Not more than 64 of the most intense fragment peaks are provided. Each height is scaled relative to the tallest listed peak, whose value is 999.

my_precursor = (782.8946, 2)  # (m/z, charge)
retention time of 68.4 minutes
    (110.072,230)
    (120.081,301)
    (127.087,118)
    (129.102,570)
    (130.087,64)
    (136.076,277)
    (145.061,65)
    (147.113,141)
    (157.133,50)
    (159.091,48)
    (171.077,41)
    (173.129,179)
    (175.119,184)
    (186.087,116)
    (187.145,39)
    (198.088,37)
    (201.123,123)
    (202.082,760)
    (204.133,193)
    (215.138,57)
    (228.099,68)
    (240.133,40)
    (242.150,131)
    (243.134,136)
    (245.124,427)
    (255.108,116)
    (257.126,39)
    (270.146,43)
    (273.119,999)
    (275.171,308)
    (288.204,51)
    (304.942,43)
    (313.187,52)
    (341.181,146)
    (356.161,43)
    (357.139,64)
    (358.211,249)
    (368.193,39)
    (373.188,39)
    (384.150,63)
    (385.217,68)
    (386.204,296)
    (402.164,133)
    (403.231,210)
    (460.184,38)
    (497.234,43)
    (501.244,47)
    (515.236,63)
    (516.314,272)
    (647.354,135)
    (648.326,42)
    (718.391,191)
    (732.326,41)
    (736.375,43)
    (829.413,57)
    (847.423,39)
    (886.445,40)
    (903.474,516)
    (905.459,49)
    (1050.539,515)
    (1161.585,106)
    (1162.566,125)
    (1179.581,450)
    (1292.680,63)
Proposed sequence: SGGAIEFGQAMLQAGK
Assignment confidence: very strong
Modifications: none; Mass error: +2.0 ppm; Cleavages seen: 13 of 15
Assigned peaks: y1 = 147.113, y2 = 204.133, y3 = 275.171, y4 = 403.231, y5 = 516.314, y6 = 647.354, y7 = 718.391, y9 = 903.474, y10 = 1050.539, y11 = 1179.581, b2 = 145.061, b3 = 202.082, b4 = 273.119, b5 = 386.204, b12 = 1162.566, y1-H2O = 129.102, y1-NH3 = 130.087, y4-H2O = 385.217, y9-NH3 = 886.445, b4-H2O = 255.108, b5-H2O = 368.193, b6-H2O = 497.234, a4 = 245.124, a5 = 358.211, int. GQ = 186.087, int. IE-CO = 215.138, int. LQ = 242.150, int. IE = 243.134, int. GQA = 257.126, int. LQA = 313.187, int. MLQ = 373.188, immonium F = 120.081

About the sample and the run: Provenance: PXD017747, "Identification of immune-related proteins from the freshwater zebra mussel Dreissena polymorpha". The biological source of the sample is Dreissena polymorpha. enzyme=trypsin. Data acquired on Q Exactive HF.